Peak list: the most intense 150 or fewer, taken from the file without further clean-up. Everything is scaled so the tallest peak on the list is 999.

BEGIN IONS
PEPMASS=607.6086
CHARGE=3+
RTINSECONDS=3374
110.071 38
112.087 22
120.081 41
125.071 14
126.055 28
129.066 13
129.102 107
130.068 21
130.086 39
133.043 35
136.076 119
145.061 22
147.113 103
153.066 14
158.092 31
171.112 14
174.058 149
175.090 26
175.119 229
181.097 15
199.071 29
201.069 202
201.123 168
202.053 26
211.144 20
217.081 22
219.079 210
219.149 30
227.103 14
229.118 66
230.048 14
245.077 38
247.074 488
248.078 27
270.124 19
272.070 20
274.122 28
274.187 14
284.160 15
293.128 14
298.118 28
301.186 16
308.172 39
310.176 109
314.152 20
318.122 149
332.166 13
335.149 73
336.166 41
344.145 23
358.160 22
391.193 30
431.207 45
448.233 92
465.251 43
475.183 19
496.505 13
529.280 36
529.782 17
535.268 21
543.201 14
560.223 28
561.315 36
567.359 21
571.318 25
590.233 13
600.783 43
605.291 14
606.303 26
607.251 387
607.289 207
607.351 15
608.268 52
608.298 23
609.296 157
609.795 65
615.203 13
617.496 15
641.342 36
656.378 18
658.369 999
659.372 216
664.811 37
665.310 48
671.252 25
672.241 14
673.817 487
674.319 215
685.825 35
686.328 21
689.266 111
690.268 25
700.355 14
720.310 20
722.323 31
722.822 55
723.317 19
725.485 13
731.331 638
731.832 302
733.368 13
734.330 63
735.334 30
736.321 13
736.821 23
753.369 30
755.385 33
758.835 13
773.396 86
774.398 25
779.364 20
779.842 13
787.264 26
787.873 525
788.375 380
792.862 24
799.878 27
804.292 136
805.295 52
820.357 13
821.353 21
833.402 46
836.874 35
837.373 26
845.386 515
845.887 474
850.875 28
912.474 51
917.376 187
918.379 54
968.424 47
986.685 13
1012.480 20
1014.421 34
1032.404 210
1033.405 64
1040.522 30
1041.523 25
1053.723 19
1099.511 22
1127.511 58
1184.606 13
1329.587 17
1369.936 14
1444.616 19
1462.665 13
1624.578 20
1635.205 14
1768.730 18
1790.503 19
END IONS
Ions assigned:
y1 +R 175.119
y2 +C[Carbamidomethyl] 335.149
y3 +L 448.233
y4 +L 561.315
y5 +P 658.369
y6 +D 773.396
y7^2+ +R 465.251
y8^2+ +Q 529.280
y9^2+ +C[Carbamidomethyl] 609.296
y10^2+ +E 673.817
y11^2+ +D 731.331
y12^2+ +I 787.873
y13^2+ +D 845.386
b2 +MD 247.074
b4 +ID 475.183
y1-NH3 158.092
y2-NH3 318.122
y3-NH3 431.207
y5-NH3 641.342
y6-H2O 755.385
y7-NH3 912.474
y8-NH3 1040.522
y9-NH3^2+ 600.783
y10-H2O^2+ 664.811
y10-NH3^2+ 665.310
y11-NH3 1444.616
y11-H2O^2+ 722.323
y11-NH3^2+ 722.822
y12-NH3^2+ 779.364
y13-NH3^2+ 836.874
a2 219.079
a3 332.166
int(DI-CO) 201.123
int(PL) 211.144
int(DE-CO) 217.081
int(DI) 229.118
int(DE) 245.077
int(LC[Carbamidomethyl]) 274.122
int(DID) 344.145
int(IDE) 358.160
int(C[Carbamidomethyl]QRD) 560.223
imm. R-NH3 112.087
imm. C(cam) 133.043
b2 iso1 248.078
y8^2+ iso1 529.782
y9^2+ iso1 609.795
y5 iso1 659.372
y10^2+ iso1 674.319
y11^2+ iso1 731.832
y6 iso1 774.398
y12^2+ iso1 788.375
y13-NH3^2+ iso1 837.373
y13^2+ iso1 845.887
y8-NH3 iso1 1041.523
Plausible peptides:
1) MDIDEC[Carbamidomethyl]QRDPLLC[Carbamidomethyl]R (almost certain, 99%)
Formula: C72H121N23O26S3 | Monoisotopic mass: 1819.8015 Da | Precursor error: +1.3 ppm | Cleavages seen: 13 of 13 | From protein: Fibrillin-1 (FBN1, P35555) | Protein positions: 1112-1125

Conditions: This sample is of Homo sapiens origin. Experimental condition: clinical group: histologically normal; time: adult; material: gallbladder; extract: basic reversed-phase peptide fractionation; method: basic reversed-phase fractionation, LTQ Orbitrap Elite; fraction: 23. The fragments were produced by HCD.